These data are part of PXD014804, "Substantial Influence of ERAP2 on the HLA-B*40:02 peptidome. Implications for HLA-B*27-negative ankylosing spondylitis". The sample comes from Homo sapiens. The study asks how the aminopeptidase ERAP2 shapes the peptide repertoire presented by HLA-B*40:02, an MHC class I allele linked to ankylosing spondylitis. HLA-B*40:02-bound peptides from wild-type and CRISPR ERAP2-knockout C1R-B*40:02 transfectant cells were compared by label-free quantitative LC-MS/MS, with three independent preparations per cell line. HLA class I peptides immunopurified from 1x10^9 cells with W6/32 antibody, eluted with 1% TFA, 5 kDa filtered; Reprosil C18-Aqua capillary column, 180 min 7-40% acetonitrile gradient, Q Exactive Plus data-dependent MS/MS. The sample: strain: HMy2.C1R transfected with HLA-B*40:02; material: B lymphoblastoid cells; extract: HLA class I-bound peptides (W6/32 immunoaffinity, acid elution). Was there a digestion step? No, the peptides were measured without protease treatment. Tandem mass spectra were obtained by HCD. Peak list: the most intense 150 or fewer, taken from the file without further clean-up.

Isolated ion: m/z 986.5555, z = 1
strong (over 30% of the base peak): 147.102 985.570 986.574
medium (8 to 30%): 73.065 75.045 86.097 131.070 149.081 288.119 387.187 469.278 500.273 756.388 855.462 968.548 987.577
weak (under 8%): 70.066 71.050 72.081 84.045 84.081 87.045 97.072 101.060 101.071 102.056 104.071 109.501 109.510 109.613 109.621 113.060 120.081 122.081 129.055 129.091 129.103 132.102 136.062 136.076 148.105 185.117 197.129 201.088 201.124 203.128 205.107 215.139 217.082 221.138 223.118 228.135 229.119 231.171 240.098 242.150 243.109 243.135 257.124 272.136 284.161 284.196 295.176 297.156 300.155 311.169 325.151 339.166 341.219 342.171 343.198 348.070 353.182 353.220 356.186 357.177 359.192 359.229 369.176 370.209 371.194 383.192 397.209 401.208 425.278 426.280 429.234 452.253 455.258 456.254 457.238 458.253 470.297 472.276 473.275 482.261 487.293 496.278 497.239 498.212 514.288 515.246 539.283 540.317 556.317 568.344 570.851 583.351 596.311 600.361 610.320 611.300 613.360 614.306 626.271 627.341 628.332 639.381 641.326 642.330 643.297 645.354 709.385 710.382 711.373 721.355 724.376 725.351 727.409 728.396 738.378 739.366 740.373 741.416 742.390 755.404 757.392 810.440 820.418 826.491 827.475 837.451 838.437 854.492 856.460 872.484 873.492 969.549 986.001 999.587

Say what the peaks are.
y1 +L = 132.10; y2 +V = 231.17; y3 +Q = 359.23; b2 +SE = 217.08; b3 +A = 288.12; b4 +V = 387.19; b5 +L = 500.27; b6 +Q = 628.33; b7 +Q = 756.39; b8 +V = 855.46; y3-H2O = 341.22; y4-H2O = 469.28; y5-NH3 = 583.35; b4-H2O = 369.18; b5-H2O = 482.26; b6-H2O = 610.32; b6-NH3 = 611.30; b7-H2O = 738.38; b7-NH3 = 739.37; b8-H2O = 837.45; b8-NH3 = 838.44; a4 = 359.19; a5 = 472.28; a7 = 728.40; prec-H2O = 968.55; int AVL = 284.20; int EAV = 300.16; int LQQ = 370.21; imm. V = 72.08; imm. E-H2O = 84.05; imm. L/I = 86.10; imm. Q = 101.07; imm. E = 102.06; b7-NH3 isotope = 740.37; b7 isotope = 757.39; b8 isotope = 856.46; prec-H2O isotope = 969.55

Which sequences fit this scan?
SEAVLQQVL
Certainty: probable

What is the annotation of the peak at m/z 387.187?
That peak, m/z 387.187, is b4: the first 4 residues (SEAV), charge 1+.